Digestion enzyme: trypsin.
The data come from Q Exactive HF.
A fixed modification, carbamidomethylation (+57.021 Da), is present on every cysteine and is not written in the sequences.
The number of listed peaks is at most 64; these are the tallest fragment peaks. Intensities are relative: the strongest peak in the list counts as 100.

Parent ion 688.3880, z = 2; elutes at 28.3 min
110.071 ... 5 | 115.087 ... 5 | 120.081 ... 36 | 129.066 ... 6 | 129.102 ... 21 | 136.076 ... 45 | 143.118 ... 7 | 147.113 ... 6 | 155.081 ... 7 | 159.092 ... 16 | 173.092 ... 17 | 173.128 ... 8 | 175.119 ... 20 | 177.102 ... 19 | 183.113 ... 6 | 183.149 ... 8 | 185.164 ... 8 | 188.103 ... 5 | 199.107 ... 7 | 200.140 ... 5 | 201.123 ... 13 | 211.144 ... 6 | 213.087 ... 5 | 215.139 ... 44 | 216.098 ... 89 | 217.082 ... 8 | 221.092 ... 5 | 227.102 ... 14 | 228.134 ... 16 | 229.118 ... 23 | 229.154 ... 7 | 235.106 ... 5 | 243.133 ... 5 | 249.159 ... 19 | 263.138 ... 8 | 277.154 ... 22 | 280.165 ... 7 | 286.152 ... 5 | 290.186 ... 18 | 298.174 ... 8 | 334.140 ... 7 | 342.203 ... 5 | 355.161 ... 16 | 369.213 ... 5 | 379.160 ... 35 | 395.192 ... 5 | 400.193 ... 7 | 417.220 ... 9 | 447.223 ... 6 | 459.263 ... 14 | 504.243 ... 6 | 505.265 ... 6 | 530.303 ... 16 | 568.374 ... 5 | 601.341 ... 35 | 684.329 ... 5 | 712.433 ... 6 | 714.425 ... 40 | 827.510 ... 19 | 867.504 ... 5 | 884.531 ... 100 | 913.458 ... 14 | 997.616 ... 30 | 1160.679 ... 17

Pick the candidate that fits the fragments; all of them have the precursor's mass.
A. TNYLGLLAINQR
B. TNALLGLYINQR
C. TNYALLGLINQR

Candidate A. A count of matched b and y ions gives 11 for A, 5 for B and 7 for C.

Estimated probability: 0.99
Ion assignments: 136.076 is Imm-Y, 175.119 is y1, 188.103 is a2, 200.140 is internal-IN-CO, 216.098 is b2, 228.134 is internal-IN, 249.159 is internal-YL-CO, 277.154 is internal-YL, 286.152 is y2-NH3, 379.160 is b3, 400.193 is y3-NH3, 417.220 is y3, 530.303 is y4, 601.341 is y5, 714.425 is y6, 827.510 is y7, 867.504 is y8-NH3, 884.531 is y8, 997.616 is y9, 1160.679 is y10